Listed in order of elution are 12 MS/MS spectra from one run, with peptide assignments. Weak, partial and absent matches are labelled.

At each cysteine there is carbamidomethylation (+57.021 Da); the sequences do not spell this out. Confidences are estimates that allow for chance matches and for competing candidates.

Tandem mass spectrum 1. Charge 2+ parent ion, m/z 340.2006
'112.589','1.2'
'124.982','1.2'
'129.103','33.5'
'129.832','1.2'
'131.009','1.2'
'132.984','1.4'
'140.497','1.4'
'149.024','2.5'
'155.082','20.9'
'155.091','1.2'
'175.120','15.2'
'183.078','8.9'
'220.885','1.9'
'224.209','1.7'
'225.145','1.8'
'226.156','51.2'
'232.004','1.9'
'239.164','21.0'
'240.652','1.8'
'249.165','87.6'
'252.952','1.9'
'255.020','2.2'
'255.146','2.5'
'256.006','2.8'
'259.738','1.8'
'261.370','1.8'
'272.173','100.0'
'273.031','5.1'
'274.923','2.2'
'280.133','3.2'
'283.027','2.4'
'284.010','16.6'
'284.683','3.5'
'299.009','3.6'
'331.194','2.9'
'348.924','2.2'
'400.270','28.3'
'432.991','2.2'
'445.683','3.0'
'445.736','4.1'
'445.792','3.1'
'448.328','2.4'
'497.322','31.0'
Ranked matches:
1. (pyro)-QAPKPR [98%]
Matched peaks:
| m/z | ion |
|---|---|
| 272.173 | y2 |
| 249.165 | y4^2 |
| 226.156 | internal PK |
| 497.322 | y4 |
| 400.270 | y3 |
| 155.082 | a2 |
| 175.120 | y1 |
| 183.078 | b2 |
| 284.683 | y5^2 |
| 280.133 | b3 |
| 331.194 | precursor-H2O^2 |
| 255.146 | y2-NH3 |
| 240.652 | y4-NH3^2 |

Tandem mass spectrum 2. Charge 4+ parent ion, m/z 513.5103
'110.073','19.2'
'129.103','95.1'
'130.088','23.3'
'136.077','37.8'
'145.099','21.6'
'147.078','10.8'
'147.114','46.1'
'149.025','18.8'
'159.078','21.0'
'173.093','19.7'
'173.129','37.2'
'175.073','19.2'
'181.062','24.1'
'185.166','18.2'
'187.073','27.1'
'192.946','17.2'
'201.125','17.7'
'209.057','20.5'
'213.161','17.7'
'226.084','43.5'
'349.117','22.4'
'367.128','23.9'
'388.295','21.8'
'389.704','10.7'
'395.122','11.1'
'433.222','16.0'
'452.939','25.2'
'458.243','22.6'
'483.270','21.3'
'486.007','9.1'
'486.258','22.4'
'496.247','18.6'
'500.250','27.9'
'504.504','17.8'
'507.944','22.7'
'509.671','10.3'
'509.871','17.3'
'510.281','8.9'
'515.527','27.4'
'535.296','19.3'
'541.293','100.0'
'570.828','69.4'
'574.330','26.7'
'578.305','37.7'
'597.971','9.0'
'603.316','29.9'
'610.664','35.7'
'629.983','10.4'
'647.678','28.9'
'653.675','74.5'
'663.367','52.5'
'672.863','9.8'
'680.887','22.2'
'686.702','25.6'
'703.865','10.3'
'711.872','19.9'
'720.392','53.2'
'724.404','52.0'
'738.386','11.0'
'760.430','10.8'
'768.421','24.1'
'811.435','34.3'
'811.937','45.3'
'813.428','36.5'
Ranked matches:
1. ENGESSSSWKKQAEDIKK [90%]
Matched peaks:
| m/z | ion |
|---|---|
| 541.293 | y14^3 |
| 129.103 | y1-H2O |
| 724.404 | y12^2 |
| 147.114 | y1 |
| 811.937 | y14^2 iso1 |
| 226.084 | b2-H2O |
| 811.435 | y14^2 |
| 603.316 | y16^3 |
| 130.088 | y1-NH3 |
| 486.258 | internal EDIK |
| 680.887 | y11^2 |
| 388.295 | y3 |
| 483.270 | y12^3 |

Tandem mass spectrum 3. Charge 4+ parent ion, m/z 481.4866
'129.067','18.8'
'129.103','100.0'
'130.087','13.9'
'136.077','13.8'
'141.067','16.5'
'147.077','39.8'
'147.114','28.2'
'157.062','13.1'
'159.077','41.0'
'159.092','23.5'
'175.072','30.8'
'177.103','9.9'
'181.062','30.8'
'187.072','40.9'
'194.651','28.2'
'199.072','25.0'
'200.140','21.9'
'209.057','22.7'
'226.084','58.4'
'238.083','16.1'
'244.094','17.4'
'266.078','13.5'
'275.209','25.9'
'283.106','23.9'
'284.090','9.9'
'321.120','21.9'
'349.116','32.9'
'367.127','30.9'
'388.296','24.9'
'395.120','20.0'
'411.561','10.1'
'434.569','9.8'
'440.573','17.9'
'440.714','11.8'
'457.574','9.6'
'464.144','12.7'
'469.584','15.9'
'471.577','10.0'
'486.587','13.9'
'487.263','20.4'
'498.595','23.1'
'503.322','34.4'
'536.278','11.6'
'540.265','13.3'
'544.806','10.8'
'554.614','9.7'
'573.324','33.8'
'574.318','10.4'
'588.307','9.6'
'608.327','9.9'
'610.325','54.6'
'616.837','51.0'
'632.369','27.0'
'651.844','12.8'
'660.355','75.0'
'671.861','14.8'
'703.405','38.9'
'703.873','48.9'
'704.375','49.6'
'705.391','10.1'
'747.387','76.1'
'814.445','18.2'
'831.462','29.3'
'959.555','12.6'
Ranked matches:
1. ENGESSSSWKKQAEDIK [99%]
Matched peaks:
| m/z | ion |
|---|---|
| 129.103 | y1-H2O |
| 747.387 | y13^2 |
| 660.355 | y11^2 |
| 226.084 | b2-H2O |
| 616.837 | y10^2 |
| 704.375 | y12^2 iso1 |
| 703.873 | y12^2 |
| 573.324 | y9^2 |
| 831.462 | y7 |
| 147.114 | y1 |
| 283.106 | b3-H2O |
| 159.092 | imm(W) |
| 498.595 | y13^3 |
| 440.573 | y11^3 |
| 244.094 | b2 |
| 469.584 | y12^3 |
| 130.087 | y1-NH3 |
| 651.844 | y11-NH3^2 |
| 959.555 | y8 |
| 411.561 | y10^3 |
| 284.090 | b3-NH3 |
| 608.327 | y10-NH3^2 |

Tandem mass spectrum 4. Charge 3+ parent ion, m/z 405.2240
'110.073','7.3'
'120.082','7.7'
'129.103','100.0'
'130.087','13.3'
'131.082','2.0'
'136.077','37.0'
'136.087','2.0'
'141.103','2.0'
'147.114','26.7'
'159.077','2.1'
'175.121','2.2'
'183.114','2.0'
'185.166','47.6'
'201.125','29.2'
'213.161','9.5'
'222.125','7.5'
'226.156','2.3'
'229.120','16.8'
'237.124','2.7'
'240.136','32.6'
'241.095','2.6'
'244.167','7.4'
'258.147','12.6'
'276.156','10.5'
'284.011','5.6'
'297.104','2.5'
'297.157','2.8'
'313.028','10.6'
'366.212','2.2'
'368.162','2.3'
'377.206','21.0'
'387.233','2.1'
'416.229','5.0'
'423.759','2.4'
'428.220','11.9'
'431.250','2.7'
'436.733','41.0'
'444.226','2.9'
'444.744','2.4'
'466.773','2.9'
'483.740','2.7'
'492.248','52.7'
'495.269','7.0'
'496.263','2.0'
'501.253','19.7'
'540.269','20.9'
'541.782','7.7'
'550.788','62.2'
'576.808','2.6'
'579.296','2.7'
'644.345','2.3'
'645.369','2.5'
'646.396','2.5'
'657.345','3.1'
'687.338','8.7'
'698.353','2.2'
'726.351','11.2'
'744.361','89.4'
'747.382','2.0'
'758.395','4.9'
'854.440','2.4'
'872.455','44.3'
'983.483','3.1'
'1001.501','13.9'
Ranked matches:
1. IVEKGFYTEK [99%]
Matched peaks:
| m/z | ion |
|---|---|
| 129.103 | y1-H2O |
| 744.361 | y6 |
| 550.788 | y9^2 |
| 492.248 | y8-H2O^2 |
| 185.166 | a2 |
| 872.455 | y7 |
| 436.733 | y7^2 |
| 136.077 | imm(Y) |
| 201.125 | internal VE-CO |
| 147.114 | y1 |
| 377.206 | y3 |
| 540.269 | y4 |
| 501.253 | y8^2 |
| 229.120 | internal VE |
| 1001.501 | y8 |
| 130.087 | y1-NH3 |
| 258.147 | y2-H2O |
| 428.220 | y7-NH3^2 |
| 726.351 | y6-H2O |
| 276.156 | y2 |
| 213.161 | b2 |
| 687.338 | y5 |
| 541.782 | y9-H2O^2 |
| 120.082 | imm(F) |
| 983.483 | y8-H2O |
| 854.440 | y7-H2O |
| 368.162 | internal GFY |

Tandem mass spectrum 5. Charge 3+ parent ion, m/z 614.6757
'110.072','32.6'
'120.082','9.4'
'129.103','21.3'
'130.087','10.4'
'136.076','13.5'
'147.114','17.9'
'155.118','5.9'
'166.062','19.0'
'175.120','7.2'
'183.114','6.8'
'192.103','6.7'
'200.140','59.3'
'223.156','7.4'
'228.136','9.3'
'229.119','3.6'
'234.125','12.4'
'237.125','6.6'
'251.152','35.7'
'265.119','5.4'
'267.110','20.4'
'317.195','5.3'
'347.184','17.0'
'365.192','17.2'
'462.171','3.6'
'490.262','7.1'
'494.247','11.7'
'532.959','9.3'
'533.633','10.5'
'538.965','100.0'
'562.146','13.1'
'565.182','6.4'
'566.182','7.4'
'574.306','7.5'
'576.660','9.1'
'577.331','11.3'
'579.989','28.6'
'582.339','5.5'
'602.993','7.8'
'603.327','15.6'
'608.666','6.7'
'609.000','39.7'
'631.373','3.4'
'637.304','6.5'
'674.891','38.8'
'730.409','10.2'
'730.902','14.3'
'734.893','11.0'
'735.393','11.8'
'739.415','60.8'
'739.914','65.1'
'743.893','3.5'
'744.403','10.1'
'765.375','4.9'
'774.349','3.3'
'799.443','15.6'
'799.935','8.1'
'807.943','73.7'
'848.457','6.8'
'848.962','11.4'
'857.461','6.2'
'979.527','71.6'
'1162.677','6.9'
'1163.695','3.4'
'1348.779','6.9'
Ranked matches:
1. NIHESVSAQIRKNFAK [90%]
Matched peaks:
| m/z | ion |
|---|---|
| 538.965 | y14^3 |
| 807.943 | y14^2 |
| 739.914 | y13^2 iso1 |
| 739.415 | y13^2 |
| 200.140 | a2 |
| 609.000 | precursor-NH3^3 |
| 674.891 | y12^2 |
| 251.152 | internal IH |
| 110.072 | imm(H) |
| 129.103 | y1-H2O |
| 267.110 | internal HE |
| 147.114 | y1 |
| 365.192 | b3 |
| 347.184 | b3-H2O |
| 730.902 | y13-NH3^2 |
| 848.962 | b15^2 iso1 |
| 130.087 | y1-NH3 |
| 730.409 | y13-H2O^2 |
| 120.082 | imm(F) |
| 228.136 | b2 |
| 576.660 | y15^3 |
| 223.156 | internal IH-CO |
| 1162.677 | y10 |
| 1348.779 | y12 |
| 183.114 | y3^2 |
| 848.457 | b15^2 |
| 608.666 | precursor-H2O^3 |
| 631.373 | y11^2 |

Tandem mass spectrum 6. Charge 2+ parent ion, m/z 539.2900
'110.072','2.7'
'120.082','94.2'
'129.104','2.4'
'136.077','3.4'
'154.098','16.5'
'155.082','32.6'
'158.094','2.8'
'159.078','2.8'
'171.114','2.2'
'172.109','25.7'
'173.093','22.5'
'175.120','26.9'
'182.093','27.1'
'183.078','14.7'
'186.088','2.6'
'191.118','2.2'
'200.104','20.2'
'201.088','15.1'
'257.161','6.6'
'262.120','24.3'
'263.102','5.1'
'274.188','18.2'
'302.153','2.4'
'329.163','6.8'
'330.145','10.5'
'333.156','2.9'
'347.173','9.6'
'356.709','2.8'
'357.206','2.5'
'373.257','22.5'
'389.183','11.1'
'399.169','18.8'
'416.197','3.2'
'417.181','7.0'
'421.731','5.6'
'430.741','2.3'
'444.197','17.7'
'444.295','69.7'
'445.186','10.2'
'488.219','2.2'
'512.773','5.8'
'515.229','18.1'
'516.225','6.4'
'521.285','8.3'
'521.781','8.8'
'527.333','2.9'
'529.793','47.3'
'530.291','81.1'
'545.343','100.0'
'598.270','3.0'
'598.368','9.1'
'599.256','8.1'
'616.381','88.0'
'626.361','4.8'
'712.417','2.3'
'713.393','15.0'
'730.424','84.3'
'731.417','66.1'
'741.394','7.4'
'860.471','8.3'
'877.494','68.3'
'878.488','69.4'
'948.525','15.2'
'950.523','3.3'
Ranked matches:
1. QAFNATAVVR picked at isotope +1 [55%]
2. Q(deam)AFNATAVVR [30%]
3. none of these [15%]
A deamidated peptide is hard to tell from a heavier isotope of the unmodified one.
Matched peaks (top candidate):
| m/z | ion |
|---|---|
| 545.343 | y5 |
| 120.082 | imm(F) |
| 616.381 | y6 |
| 730.424 | y7 |
| 530.291 | precursor-H2O^2 iso1 |
| 444.295 | y4 |
| 877.494 | y8 |
| 529.793 | precursor-H2O^2 |
| 155.082 | internal AT-H2O |
| 182.093 | b2-H2O |
| 175.120 | y1 |
| 172.109 | a2 |
| 262.120 | internal FN |
| 173.093 | internal AT |
| 373.257 | y3 |
| 200.104 | b2 |
| 274.188 | y2 |
| 515.229 | b5-NH3 |
| 948.525 | y9 |
| 713.393 | y7-NH3 |
| 183.078 | b2-NH3 |
| 330.145 | b3-NH3 |
| 347.173 | b3 |
| 598.368 | y6-H2O |
| 860.471 | y8-NH3 |
| 329.163 | b3-H2O |
| 257.161 | y2-NH3 |
| 333.156 | internal AFN |
| 527.333 | y5-H2O |
| 356.709 | y7-H2O^2 |
| 158.094 | y1-NH3 |
| 186.088 | internal NA |
| 357.206 | y7-NH3^2 |
| 430.741 | y8-NH3^2 |
| 712.417 | y7-H2O |
| 171.114 | internal AV |

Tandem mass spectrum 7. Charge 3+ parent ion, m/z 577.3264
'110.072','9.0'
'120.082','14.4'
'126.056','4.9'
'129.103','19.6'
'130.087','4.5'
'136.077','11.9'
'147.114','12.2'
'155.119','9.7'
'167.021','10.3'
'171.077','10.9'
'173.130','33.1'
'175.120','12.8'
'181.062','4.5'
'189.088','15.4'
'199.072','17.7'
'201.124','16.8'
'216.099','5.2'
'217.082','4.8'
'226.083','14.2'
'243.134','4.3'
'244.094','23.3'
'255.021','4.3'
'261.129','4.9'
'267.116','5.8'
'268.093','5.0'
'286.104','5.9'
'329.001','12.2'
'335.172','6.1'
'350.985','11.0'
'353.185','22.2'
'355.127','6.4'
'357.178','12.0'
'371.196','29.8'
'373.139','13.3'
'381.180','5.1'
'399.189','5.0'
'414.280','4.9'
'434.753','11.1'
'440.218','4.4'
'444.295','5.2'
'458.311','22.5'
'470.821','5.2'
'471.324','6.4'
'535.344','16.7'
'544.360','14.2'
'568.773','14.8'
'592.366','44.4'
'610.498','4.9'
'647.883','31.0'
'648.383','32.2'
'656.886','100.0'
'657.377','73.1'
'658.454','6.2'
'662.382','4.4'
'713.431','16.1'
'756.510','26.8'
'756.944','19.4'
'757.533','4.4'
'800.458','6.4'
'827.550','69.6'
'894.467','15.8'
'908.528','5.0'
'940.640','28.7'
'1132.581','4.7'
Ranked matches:
1. ESSIEN(deam)EIAVLRKIK [30%]
2. ESSIENEIAVLRKIK picked at isotope +1 [25%]
3. none of these [45%]
A deamidated peptide is hard to tell from a heavier isotope of the unmodified one.
Matched peaks (top candidate):
| m/z | ion |
|---|---|
| 648.383 | y11-H2O^2 |
| 129.103 | y1-H2O |
| 199.072 | b2-H2O |
| 189.088 | a2 |
| 147.114 | y1 |
| 286.104 | b3-H2O |
| 399.189 | b4-H2O |
| 217.082 | b2 |
| 130.087 | y1-NH3 |

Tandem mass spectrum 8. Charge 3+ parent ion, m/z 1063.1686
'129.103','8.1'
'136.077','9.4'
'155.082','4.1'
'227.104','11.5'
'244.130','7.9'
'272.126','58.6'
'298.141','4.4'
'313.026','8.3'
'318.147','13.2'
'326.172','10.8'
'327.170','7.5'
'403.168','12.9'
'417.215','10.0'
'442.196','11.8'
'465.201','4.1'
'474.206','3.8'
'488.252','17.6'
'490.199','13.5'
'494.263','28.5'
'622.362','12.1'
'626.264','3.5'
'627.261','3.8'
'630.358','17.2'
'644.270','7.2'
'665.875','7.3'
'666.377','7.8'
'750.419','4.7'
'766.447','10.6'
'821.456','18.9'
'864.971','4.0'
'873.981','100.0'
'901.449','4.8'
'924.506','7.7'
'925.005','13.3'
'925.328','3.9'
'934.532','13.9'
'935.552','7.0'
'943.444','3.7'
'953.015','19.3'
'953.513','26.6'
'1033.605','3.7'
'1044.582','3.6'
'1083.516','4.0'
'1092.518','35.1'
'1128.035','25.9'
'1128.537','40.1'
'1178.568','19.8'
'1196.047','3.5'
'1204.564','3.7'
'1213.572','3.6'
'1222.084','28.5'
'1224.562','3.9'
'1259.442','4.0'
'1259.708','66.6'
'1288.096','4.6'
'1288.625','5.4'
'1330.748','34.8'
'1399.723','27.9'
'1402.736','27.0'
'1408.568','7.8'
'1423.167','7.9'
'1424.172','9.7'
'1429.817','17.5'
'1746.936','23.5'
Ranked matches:
1. MEGKGDVM(ox)STACGTPGYVAPEVLAQKPYSK [70%]
2. M(ox)EGKGDVMSTACGTPGYVAPEVLAQKPYSK [15%]
The site of the modification is ambiguous.
Matched peaks (top candidate):
| m/z | ion |
|---|---|
| 873.981 | y16^2 |
| 1259.708 | y11 |
| 272.126 | internal GDV |
| 1330.748 | y12 |
| 494.263 | y4 |
| 953.513 | y18^2 iso1 |
| 1746.936 | y16 |
| 953.015 | y18^2 |
| 821.456 | y7 |
| 488.252 | internal PGYVA |
| 1429.817 | y13 |
| 630.358 | y11^2 |
| 934.532 | y8 |
| 925.005 | y17^2 iso1 |
| 318.147 | internal PGY |
| 622.362 | y5 |
| 227.104 | internal PE |
| 326.172 | internal PEV |
| 417.215 | internal PGYV |
| 136.077 | imm(Y) |
| 129.103 | y1-H2O |
| 666.377 | y12^2 iso1 |
| 924.506 | y17^2 |
| 665.875 | y12^2 |
| 750.419 | y6 |
| 298.141 | internal APE |
| 155.082 | internal PG |
| 864.971 | y16-H2O^2 |
| 1033.605 | y9 |

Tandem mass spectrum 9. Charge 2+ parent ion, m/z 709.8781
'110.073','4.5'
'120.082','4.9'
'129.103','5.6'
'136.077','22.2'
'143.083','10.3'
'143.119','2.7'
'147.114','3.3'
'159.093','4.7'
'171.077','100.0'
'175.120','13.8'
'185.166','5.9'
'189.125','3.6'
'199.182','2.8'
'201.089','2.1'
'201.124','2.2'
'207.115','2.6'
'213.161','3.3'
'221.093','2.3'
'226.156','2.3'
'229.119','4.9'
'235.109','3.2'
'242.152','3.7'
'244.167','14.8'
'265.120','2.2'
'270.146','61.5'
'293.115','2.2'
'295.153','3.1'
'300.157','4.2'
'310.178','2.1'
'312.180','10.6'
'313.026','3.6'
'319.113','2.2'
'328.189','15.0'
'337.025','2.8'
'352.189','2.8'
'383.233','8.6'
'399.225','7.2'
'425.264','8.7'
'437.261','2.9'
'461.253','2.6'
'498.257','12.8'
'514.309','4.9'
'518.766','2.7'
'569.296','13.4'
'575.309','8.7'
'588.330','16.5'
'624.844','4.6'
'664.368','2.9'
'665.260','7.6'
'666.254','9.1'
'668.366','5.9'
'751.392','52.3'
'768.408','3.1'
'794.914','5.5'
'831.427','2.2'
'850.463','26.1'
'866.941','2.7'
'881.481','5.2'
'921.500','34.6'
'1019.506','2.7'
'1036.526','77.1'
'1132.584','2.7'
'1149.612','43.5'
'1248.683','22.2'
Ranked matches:
1. (ac)-QVLDAVYYLHR [99%]
Matched peaks:
| m/z | ion |
|---|---|
| 171.077 | b1 |
| 1036.526 | y8 |
| 270.146 | b2 |
| 751.392 | y5 |
| 1149.612 | y9 |
| 921.500 | y7 |
| 850.463 | y6 |
| 136.077 | imm(Y) |
| 1248.683 | y10 |
| 588.330 | y4 |
| 328.189 | internal VLD |
| 175.120 | y1 |
| 569.296 | b5 |
| 498.257 | b4 |
| 312.180 | y2 |
| 143.083 | a1 |
| 425.264 | y3 |
| 575.309 | y9^2 |
| 383.233 | b3 |
| 399.225 | internal VLDA |
| 185.166 | internal VL-CO |
| 668.366 | b6 |
| 229.119 | internal LD |
| 624.844 | y10^2 |
| 110.073 | imm(H) |
| 300.157 | internal LDA |
| 242.152 | a2 |
| 213.161 | internal VL |
| 295.153 | y2-NH3 |
| 518.766 | y8^2 |
| 1019.506 | y8-NH3 |
| 1132.584 | y9-NH3 |
| 461.253 | y7^2 |
| 831.427 | b7 |
| 201.124 | internal LD-CO |

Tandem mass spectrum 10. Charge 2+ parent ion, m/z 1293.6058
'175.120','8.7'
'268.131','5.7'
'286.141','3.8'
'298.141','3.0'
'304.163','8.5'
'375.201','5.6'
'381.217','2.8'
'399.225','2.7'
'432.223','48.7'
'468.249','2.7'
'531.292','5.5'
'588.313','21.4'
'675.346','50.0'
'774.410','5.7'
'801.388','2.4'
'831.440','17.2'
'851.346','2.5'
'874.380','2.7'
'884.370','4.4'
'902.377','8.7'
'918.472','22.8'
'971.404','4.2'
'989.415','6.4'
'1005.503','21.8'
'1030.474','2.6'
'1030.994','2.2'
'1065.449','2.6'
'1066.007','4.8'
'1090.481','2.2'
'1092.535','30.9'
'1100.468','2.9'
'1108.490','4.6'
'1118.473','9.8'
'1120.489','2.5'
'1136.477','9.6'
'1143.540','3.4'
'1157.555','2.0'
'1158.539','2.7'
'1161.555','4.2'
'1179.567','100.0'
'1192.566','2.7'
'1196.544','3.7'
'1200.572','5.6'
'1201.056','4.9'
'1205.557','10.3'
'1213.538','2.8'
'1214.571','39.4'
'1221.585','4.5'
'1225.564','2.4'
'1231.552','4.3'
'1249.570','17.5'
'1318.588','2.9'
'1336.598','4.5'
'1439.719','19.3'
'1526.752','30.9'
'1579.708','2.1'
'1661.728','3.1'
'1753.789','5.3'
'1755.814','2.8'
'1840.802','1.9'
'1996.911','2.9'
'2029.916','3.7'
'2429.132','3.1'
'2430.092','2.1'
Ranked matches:
1. (ac)-DCLAPSTLCSFISSSSGVSGVGAER [99%]
Matched peaks:
| m/z | ion |
|---|---|
| 1179.567 | y13 |
| 675.346 | y7 |
| 432.223 | y4 |
| 1092.535 | y12 |
| 1526.752 | y16 |
| 918.472 | y10 |
| 1005.503 | y11 |
| 588.313 | y6 |
| 1439.719 | y15 |
| 831.440 | y9 |
| 175.120 | y1 |
| 304.163 | y2 |
| 268.131 | internal PST-H2O |
| 774.410 | y8 |
| 375.201 | y3 |
| 531.292 | y5 |
| 1161.555 | y13-H2O |
| 286.141 | internal PST |
| 399.225 | internal PSTL |

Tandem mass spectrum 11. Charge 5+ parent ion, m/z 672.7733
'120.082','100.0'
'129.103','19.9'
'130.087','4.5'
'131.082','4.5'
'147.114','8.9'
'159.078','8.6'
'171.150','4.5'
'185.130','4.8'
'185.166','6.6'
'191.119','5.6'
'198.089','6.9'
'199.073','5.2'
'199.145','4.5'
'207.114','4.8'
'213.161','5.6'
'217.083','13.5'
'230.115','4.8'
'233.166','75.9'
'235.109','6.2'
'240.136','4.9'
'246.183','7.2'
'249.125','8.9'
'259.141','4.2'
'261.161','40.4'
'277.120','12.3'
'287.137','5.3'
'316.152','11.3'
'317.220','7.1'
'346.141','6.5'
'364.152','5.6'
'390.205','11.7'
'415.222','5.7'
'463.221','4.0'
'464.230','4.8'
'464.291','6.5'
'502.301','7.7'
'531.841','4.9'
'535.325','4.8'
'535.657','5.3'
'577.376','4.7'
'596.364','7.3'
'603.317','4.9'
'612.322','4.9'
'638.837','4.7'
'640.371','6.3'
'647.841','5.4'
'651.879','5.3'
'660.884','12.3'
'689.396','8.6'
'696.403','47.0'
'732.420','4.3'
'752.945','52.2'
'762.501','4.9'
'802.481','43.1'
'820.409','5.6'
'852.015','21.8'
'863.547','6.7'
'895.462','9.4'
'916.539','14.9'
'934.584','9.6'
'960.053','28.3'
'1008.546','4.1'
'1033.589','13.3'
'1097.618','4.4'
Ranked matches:
1. IFEFKETLGTGAFSEVVLAEEKATGKLFAVK [99%]
Matched peaks:
| m/z | ion |
|---|---|
| 120.082 | imm(F) |
| 233.166 | a2 |
| 752.945 | y14^2 |
| 696.403 | y13^2 |
| 802.481 | y15^2 |
| 261.161 | b2 |
| 960.053 | y18^2 |
| 852.015 | y16^2 |
| 129.103 | y1-H2O |
| 916.539 | y17^2 |
| 217.083 | internal SE |
| 1033.589 | y19^2 |
| 660.884 | y12^2 |
| 277.120 | internal FE |
| 390.205 | b3 |
| 316.152 | internal SEV |
| 934.584 | y9 |
| 895.462 | b7 |
| 147.114 | y1 |
| 249.125 | internal FE-CO |
| 689.396 | y19^3 |
| 159.078 | internal GT |
| 502.301 | y14^3 |
| 596.364 | y11^2 |
| 246.183 | y2 |
| 317.220 | y3 |
| 863.547 | y8 |
| 185.166 | internal VL-CO |
| 464.291 | y4 |
| 346.141 | internal FSE-H2O |
| 640.371 | y18^3 |
| 235.109 | internal FS |
| 415.222 | internal SEVV |
| 820.409 | b15-H2O^2 |
| 213.161 | internal VL |
| 364.152 | internal FSE |
| 647.841 | b12^2 |
| 535.657 | y15^3 iso1 |
| 651.879 | y12-H2O^2 |
| 287.137 | internal GTGA |
| 199.073 | internal SE-H2O |
| 612.322 | b11^2 |
| 531.841 | y10^2 |
| 603.317 | b11-H2O^2 |
| 535.325 | y15^3 |
| 185.130 | internal LA |
| 230.115 | internal TGA |
| 207.114 | internal FS-CO |
| 577.376 | y5 |
| 638.837 | b12-H2O^2 |
| 199.145 | internal VV |
| 131.082 | internal GT-CO |
| 171.150 | internal VV-CO |
| 130.087 | y1-NH3 |
| 1097.618 | y21^2 |
| 1008.546 | b8 |
| 463.221 | internal FSEV |

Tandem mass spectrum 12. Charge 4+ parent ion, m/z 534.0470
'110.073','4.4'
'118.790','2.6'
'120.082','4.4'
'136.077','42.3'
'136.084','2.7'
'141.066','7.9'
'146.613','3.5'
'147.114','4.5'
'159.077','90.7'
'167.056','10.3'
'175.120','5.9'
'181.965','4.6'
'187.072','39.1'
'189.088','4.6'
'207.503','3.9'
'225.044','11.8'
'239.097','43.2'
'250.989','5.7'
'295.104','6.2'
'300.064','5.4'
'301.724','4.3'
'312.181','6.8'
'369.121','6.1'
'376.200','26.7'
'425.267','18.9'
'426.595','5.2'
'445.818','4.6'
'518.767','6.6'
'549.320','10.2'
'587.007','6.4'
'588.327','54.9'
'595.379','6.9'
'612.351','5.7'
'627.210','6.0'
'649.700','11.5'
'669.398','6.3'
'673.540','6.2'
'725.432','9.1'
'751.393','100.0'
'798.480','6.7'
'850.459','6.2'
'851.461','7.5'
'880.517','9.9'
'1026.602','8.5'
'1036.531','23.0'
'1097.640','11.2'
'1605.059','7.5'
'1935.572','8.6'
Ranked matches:
1. DASTLIRQVLDAVYYLHR [99%]
Matched peaks:
| m/z | ion |
|---|---|
| 751.393 | y5 |
| 159.077 | a2 |
| 588.327 | y4 |
| 136.077 | imm(Y) |
| 187.072 | b2 |
| 376.200 | y5^2 |
| 1036.531 | y8 |
| 425.267 | y3 |
| 649.700 | y16^3 |
| 1097.640 | b10 |
| 549.320 | b10^2 |
| 312.181 | y2 |
| 518.767 | y8^2 |
| 587.007 | y14^3 |
| 850.459 | y6 |
| 175.120 | y1 |
| 189.088 | internal ST |
| 110.073 | imm(H) |

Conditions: Organism(s): Homo sapiens. Digest: trypsin. The technique used to fragment the peptides was HCD.